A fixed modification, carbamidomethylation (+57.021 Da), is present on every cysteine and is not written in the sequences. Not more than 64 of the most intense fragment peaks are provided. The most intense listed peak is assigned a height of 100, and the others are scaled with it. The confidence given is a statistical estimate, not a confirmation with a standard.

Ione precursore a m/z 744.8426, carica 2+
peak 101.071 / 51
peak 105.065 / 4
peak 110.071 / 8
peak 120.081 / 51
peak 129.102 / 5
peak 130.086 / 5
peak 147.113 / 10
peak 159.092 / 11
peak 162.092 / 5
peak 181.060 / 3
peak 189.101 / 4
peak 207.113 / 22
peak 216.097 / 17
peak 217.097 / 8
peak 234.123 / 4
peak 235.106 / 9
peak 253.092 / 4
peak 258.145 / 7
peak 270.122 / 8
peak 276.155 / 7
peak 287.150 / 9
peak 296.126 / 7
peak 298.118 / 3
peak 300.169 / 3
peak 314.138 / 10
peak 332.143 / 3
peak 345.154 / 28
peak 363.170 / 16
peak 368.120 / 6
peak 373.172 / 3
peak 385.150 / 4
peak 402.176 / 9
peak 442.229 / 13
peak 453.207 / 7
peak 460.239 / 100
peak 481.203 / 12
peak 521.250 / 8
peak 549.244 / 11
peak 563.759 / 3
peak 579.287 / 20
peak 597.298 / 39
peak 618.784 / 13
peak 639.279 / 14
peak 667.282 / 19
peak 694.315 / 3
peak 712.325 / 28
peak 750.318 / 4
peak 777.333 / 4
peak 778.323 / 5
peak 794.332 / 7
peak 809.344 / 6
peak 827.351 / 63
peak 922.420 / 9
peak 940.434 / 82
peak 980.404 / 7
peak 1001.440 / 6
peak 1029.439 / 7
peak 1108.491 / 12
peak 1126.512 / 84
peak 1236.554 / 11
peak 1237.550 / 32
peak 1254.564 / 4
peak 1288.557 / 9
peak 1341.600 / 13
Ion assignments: 147.113 y1 | 276.155 y2 | 460.239 y4 | 597.298 y5 | 712.325 y6 | 827.351 y7 | 940.434 y8 | 1254.564 y10 | 1341.600 y11 | 235.106 b2 | 549.244 b4 | 1029.439 b8 | 129.102 y1-H2O | 130.086 y1-NH3 | 258.145 y2-H2O | 442.229 y4-H2O | 579.287 y5-H2O | 694.315 y6-H2O | 809.344 y7-H2O | 922.420 y8-H2O | 1236.554 y10-H2O | 1237.550 y10-NH3 | 618.784 y10-H2O 2+ | 217.097 b2-H2O | 345.154 b3-H2O | 1108.491 b9-H2O | 207.113 a2 | 521.250 a4 | 1001.440 a8 | 216.097 internal-SQ | 253.092 internal-DH | 300.169 internal-WL | 368.120 internal-DDH | 402.176 internal-SQW | 481.203 internal-LDDH | 101.071 imm Q | 110.071 imm H | 120.081 imm F | 159.092 imm W
Likeliest peptide: FSQWLDDHPSEK, 0.99
Mods: none | Formula: C67H93N17O22 | Error: +1.7 ppm | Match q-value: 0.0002 | Order not shown by the fragments: Q3-W4, P9-S10

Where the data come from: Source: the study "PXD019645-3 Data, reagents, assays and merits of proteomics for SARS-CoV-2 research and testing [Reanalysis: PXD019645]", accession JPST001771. Sample details: material: cells. Protein digestion was performed with trypsin. Spectra from Orbitrap Fusion Lumos.